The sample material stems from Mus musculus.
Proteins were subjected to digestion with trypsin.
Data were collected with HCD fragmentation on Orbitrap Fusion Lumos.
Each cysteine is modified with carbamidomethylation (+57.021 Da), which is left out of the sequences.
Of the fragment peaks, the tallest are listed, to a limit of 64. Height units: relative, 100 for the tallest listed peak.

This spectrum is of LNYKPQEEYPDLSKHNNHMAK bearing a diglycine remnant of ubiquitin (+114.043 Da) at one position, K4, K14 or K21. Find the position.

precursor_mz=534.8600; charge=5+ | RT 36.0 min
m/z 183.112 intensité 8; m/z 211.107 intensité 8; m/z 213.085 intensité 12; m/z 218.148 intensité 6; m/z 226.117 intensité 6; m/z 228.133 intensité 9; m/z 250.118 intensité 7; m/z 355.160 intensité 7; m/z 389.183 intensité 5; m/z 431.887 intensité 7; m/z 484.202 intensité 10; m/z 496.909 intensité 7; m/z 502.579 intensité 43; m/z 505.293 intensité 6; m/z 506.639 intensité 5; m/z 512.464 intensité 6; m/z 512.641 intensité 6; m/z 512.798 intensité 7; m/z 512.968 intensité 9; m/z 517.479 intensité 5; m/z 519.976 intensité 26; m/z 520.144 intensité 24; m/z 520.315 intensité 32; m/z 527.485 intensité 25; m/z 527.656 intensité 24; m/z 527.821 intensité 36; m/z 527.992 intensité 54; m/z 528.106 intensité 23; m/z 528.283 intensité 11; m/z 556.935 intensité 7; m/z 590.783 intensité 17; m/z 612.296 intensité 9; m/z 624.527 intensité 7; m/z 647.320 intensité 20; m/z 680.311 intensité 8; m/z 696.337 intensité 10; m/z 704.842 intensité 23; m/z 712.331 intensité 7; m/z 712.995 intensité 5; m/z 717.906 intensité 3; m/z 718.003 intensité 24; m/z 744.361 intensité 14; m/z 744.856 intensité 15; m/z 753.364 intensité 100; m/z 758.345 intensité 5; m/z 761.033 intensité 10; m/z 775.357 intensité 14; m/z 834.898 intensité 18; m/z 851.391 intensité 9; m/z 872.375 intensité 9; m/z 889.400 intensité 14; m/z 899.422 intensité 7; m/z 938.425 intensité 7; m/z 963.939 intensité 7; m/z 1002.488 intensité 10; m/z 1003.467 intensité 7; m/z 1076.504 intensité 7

K14 carries the modification: LNYKPQEEYPDLSK[GG]HNNHMAK. A fit to y_2 at 218.148 and y_7 at 851.391 is obtained with K14 and not with K21. Judged by y_12 3+ at 502.579, y_17 3+ at 718.003 and y_12 2+ at 753.364, the fit is to K14 and not to K4.

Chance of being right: 98%
Fragment annotation:
y_2 218.15
y_7 851.39
y_9 2+ 590.78
y_10 2+ 647.32
y_10 3+ 431.89
y_11 2+ 704.84
y_12 2+ 753.36
y_12 3+ 502.58
y_13 2+ 834.90
y_13 3+ 556.94
y_14 2+ 899.42
y_15 2+ 963.94
y_17 2+ 1076.50
y_17 3+ 718.00
b_2 228.13
b_8 1002.49
y_12-H2O 2+ 744.36
y_12-NH3 2+ 744.86
b_2-NH3 211.11
b_11-H2O 2+ 680.31
internal PD 213.09
internal PQ 226.12
internal PQE 355.16
internal PQEE 484.20